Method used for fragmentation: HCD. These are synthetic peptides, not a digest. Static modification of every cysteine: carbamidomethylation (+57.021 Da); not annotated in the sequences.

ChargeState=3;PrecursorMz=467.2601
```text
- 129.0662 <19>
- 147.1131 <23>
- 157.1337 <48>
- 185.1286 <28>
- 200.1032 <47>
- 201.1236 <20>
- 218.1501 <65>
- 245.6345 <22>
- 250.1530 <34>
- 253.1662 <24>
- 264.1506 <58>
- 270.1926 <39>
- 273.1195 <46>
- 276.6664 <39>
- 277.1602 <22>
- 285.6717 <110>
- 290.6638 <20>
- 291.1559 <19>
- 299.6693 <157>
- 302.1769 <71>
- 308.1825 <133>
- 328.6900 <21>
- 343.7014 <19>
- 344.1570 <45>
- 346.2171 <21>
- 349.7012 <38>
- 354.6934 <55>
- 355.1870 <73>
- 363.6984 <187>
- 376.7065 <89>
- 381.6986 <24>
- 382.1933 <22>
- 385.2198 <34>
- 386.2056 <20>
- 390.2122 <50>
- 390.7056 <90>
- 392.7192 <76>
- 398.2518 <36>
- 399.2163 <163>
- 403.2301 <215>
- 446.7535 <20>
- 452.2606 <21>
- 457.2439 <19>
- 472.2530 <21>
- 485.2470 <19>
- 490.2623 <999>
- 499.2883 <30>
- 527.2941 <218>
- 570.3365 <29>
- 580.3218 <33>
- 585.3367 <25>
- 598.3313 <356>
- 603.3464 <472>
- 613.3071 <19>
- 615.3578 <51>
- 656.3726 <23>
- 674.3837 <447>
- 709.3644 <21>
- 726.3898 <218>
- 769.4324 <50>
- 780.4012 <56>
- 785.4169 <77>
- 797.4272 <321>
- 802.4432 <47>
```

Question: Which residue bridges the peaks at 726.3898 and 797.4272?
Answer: For a gap of 71.0374, the match is alanine (A), with residue mass 71.0371.

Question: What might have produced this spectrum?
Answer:
* LRQEAQALSGQAK (99%)

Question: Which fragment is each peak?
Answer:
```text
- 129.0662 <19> unknown
- 147.1131 <23> y1
- 157.1337 <48> int(AL-CO)
- 185.1286 <28> int(AL)
- 200.1032 <47> int(AQ)
- 201.1236 <20> y2-NH3
- 218.1501 <65> y2
- 245.6345 <22> y5 2+
- 250.1530 <34> unknown
- 253.1662 <24> b2-NH3
- 264.1506 <58> b4 2+
- 270.1926 <39> b2
- 273.1195 <46> int(SGQ)
- 276.6664 <39> unknown
- 277.1602 <22> unknown
- 285.6717 <110> unknown
- 290.6638 <20> b5-H2O 2+
- 291.1559 <19> b5-NH3 2+
- 299.6693 <157> b5 2+
- 302.1769 <71> y6 2+
- 308.1825 <133> unknown
- 328.6900 <21> y7-H2O 2+
- 343.7014 <19> unknown
- 344.1570 <45> int(SGQA)
- 346.2171 <21> unknown
- 349.7012 <38> unknown
- 354.6934 <55> b6-H2O 2+
- 355.1870 <73> b6-NH3 2+
- 363.6984 <187> b6 2+
- 376.7065 <89> unknown
- 381.6986 <24> unknown
- 382.1933 <22> unknown
- 385.2198 <34> y4-H2O
- 386.2056 <20> y4-NH3
- 390.2122 <50> b7-H2O 2+
- 390.7056 <90> b7-NH3 2+
- 392.7192 <76> y8-H2O 2+
- 398.2518 <36> b3
- 399.2163 <163> b7 2+
- 403.2301 <215> y4
- 446.7535 <20> b8-H2O 2+
- 452.2606 <21> unknown
- 457.2439 <19> unknown
- 472.2530 <21> y5-H2O
- 485.2470 <19> int(RQEA)
- 490.2623 <999> y5
- 499.2883 <30> unknown
- 527.2941 <218> b4
- 570.3365 <29> a5
- 580.3218 <33> b5-H2O
- 585.3367 <25> y6-H2O
- 598.3313 <356> b5
- 603.3464 <472> y6
- 613.3071 <19> unknown
- 615.3578 <51> unknown
- 656.3726 <23> y7-H2O
- 674.3837 <447> y7
- 709.3644 <21> b6-NH3
- 726.3898 <218> b6
- 769.4324 <50> a7
- 780.4012 <56> b7-NH3
- 785.4169 <77> y8-NH3
- 797.4272 <321> b7
- 802.4432 <47> y8
```

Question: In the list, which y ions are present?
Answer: y1, y2, y4, y5, y6, y7 and y8.

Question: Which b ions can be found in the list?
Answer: b2, b3, b4, b5, b6 and b7.

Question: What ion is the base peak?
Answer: Ion y5 is the peak at m/z 490.2623: the last 5 residues (SGQAK), charge 1+.